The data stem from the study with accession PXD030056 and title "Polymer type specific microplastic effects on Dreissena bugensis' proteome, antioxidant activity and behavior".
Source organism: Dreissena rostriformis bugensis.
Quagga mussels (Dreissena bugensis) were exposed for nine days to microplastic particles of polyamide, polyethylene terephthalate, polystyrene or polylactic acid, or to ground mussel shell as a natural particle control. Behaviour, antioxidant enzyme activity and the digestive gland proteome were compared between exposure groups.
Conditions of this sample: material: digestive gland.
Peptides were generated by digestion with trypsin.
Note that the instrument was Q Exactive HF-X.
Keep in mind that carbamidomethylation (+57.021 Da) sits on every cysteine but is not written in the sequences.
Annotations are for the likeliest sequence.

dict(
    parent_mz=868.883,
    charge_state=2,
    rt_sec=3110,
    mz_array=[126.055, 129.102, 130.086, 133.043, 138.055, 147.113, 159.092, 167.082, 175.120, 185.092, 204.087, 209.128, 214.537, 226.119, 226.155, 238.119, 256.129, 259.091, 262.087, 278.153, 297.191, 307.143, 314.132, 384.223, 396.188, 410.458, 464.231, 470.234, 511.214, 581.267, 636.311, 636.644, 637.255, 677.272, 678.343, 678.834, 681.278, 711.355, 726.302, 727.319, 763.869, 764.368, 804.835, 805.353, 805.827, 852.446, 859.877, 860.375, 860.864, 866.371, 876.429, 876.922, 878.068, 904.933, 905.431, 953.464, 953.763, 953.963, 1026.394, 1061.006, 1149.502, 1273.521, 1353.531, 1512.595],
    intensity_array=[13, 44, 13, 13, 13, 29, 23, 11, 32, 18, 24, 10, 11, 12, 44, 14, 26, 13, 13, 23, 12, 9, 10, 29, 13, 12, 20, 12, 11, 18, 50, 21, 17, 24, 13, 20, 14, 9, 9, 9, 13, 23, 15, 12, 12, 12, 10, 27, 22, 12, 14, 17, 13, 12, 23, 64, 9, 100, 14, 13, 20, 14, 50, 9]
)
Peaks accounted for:
- 129.10: y1-H2O
- 130.09: y1-NH3
- 133.04: imm(C(cam))
- 147.11: y1
- 159.09: imm(W)
- 209.13: b2-NH3
- 226.16: b2
- 238.12: internal PSA-H2O
- 256.13: internal PSA
- 278.15: y2
- 384.22: b4
- 464.23: y3
- 677.27: y11²⁺
- 681.28: y5
- 804.84: y14²⁺
- 859.88: precursor-H2O²⁺
- 860.38: precursor-NH3²⁺
- 866.37: y7
- 1026.39: y8
- 1273.52: b12
- 1353.53: y11
Best hit: KPSAPTECGQGCWMK
Probability: 99%
Modifications: only the fixed ones
Intensity explained: 37%
Bonds covered: 9 of 14